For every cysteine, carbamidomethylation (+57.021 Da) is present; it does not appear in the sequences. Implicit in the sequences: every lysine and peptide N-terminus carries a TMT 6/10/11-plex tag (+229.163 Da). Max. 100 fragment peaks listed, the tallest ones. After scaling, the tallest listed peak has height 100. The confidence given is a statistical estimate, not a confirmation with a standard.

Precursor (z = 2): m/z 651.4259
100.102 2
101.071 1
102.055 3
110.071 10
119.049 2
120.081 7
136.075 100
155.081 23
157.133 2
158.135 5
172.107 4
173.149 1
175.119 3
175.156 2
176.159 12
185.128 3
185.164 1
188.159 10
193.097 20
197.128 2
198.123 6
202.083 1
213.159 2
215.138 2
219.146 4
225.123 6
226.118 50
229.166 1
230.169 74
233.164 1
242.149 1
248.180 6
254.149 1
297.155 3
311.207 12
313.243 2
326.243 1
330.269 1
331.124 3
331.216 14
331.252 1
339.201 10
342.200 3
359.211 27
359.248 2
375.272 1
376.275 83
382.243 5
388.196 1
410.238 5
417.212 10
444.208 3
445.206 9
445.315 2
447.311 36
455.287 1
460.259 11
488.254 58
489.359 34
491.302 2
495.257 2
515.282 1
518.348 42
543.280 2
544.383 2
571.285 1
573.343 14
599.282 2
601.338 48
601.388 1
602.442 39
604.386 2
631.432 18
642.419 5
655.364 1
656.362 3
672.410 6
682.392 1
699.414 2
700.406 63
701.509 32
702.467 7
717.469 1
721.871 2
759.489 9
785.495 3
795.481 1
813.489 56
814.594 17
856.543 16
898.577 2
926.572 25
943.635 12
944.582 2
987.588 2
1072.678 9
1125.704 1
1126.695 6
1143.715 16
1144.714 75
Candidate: EEIVLIK
ID confidence: 0.50
Lower-ranked matches: EELVLLK 0.50
The sequence fits with Ile and with Leu.
Neutral mass: 1300.837 Da
Assignments for the first candidate: 102.055 is imm. E; 185.164 is internal IV-CO; 213.159 is internal IV; 230.169 is cleaved tag; 326.243 is internal IVL; 331.216 is a1; 342.200 is internal EIV; 359.211 is b1; 359.248 is y1-NH3; 376.275 is y1; 455.287 is internal EIVL; 460.259 is a2; 488.254 is b2; 489.359 is y2; 573.343 is a3; 601.338 is b3; 602.442 is y3; 642.419 is p-H2O²⁺; 672.410 is a4; 682.392 is b4-H2O; 700.406 is b4; 701.509 is y4; 785.495 is a5; 795.481 is b5-H2O; 813.489 is b5; 814.594 is y5; 898.577 is a6; 926.572 is b6; 943.635 is y6

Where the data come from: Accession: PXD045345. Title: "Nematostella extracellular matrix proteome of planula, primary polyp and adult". The specimen is from Nematostella vectensis. Sample details: material: decellularized mesoglea (extracellular matrix). Proteins were proteolysed with trypsin. The data come from Q Exactive.